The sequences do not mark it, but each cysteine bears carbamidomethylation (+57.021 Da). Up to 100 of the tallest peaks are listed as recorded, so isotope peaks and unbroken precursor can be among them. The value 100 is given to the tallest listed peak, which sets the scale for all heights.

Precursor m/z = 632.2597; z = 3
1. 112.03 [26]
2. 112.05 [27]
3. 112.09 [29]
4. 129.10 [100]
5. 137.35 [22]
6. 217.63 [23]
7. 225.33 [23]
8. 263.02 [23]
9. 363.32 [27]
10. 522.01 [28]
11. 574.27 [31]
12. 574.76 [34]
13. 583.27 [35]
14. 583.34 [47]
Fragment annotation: no ion series assigned
Interpretation: unassigned
Neutral mass: 1893.757 Da

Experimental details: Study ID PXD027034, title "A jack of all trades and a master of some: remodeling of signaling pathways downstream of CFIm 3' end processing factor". Sample source (organism): Homo sapiens. Experimental condition: material: cultured cells (cell line). Data were collected on Q Exactive HF.